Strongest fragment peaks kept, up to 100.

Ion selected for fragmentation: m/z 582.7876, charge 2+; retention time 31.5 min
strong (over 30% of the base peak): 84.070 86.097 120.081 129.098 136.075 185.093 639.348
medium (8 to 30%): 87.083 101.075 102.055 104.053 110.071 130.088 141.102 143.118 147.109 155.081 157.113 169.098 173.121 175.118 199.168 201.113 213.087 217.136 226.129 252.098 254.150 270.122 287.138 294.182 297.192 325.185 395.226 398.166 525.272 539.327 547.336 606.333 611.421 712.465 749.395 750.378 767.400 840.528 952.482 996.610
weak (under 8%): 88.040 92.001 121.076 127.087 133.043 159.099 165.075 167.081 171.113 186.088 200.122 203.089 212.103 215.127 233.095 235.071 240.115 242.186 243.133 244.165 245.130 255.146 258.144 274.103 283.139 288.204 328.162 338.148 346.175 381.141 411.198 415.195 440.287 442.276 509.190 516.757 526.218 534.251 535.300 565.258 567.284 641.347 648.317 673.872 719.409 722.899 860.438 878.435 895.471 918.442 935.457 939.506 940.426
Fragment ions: 294.18 [y_2]; 395.23 [y_3]; 639.35 [y_5]; 767.40 [y_6]; 895.47 [y_7]; 952.48 [y_8]; 525.27 [y_9^2]; 213.09 [b_2]; 398.17 [b_4]; 526.22 [b_5]; 130.09 [y_1-NH3]; 749.40 [y_6-H2O]; 750.38 [y_6-NH3]; 878.44 [y_7-NH3]; 935.46 [y_8-NH3]; 516.76 [y_9-NH3^2]; 252.10 [b_3-H2O]; 381.14 [b_4-NH3]; 509.19 [b_5-NH3]; 88.04 [a_1]; 185.09 [a_2]; 283.14 [int. PGQ]; 328.16 [int. PFT-H2O]; 346.18 [int. PFT]; 411.20 [int. PGQQ]; 120.08 [F immonium]
Sequence: DPGQQPFTFK
Confidence in the match: confident, 99%
Mods: none
Chemical formula: C54H77N13O16
Calculated mass: 1163.5611 Da
Precursor error: -0.4 ppm
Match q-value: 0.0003
Observed mass: 1163.561 Da
Residues whose order the peaks leave open: P6-F7, F9-K10
Probable co-eluting peptide: APGVQTPIILR/2 at m/z 582.86, with 169.10 [b_2]; 175.12 [y_1]; 288.20 [y_2]; 325.19 [b_4]; 611.42 [y_5]; 712.47 [y_6]; 840.53 [y_7]; 996.61 [y_9]

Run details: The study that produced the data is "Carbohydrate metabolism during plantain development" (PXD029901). Sample organism: Musa AAB Group. The sample: material: fruit pulp; extract: phenol extraction, ammonium acetate precipitation, tryptic digest. enzyme=trypsin. The data come from Q Exactive.